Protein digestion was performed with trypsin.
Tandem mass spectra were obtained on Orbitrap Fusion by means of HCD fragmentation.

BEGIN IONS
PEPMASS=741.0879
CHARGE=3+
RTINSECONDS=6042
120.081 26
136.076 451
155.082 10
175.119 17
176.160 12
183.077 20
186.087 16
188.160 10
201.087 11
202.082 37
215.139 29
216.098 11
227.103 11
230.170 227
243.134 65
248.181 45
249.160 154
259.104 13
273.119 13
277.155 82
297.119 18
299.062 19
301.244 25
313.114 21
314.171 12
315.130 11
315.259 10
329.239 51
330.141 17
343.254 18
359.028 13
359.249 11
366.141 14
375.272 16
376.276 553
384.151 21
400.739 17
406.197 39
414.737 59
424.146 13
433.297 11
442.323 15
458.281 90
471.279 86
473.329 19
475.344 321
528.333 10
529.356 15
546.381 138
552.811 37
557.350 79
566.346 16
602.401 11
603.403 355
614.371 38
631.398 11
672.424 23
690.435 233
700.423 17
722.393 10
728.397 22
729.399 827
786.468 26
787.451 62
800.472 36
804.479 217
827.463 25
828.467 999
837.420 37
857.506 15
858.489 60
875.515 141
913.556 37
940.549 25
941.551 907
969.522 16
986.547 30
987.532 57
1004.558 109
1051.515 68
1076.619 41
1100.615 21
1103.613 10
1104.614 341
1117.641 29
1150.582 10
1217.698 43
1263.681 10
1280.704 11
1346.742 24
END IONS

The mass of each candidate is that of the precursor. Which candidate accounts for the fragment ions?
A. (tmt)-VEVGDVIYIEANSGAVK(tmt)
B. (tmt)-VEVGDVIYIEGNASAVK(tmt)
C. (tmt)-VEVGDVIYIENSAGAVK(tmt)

A = (tmt)-VEVGDVIYIEANSGAVK(tmt). The matched b and y ions number 20 for A, 17 for B and 18 for C.

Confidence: 0.99
Matched peaks:
* 828.467 = b6+
* 941.551 = b7+
* 729.399 = b5+
* 376.276 = y1+
* 136.076 = immonium Y
* 603.403 = y4+
* 1104.614 = b8+
* 475.344 = y2+
* 690.435 = y5+
* 230.170 = cleaved tag
* 804.479 = y6+
* 249.160 = int IY-CO
* 875.515 = y7+
* 546.381 = y3+
* 1004.558 = y8+
* 458.281 = b2+
* 277.155 = int IY
* 557.350 = b3+
* 243.134 = int IE
* 787.451 = y6-NH3+
* 858.489 = y7-NH3+
* 987.532 = y8-NH3+
* 329.239 = b1+
* 1217.698 = b9+
* 1076.619 = a8+
* 406.197 = int YIE
* 614.371 = b4+
* 913.556 = a7+
* 202.082 = int NS
* 800.472 = a6+
* 986.547 = y8-H2O+
* 1117.641 = y9+
* 215.139 = int IE-CO
* 786.468 = y6-H2O+
* 301.244 = a1+
* 1346.742 = b10+
* 672.424 = y5-H2O+
* 1100.615 = y9-NH3+
* 183.077 = int EA-H2O
* 297.119 = int EAN-H2O
* 330.141 = int ANSG
* 186.087 = int AN
* 857.506 = y7-H2O+
* 529.356 = a3+
* 273.119 = int ANS
* 259.104 = int NSG
* 314.171 = int IEA
* 201.087 = int EA
* 216.098 = int SGA
* 315.130 = int EAN
* 359.249 = y1-NH3+
* 1280.704 = y10+
* 1263.681 = y10-NH3+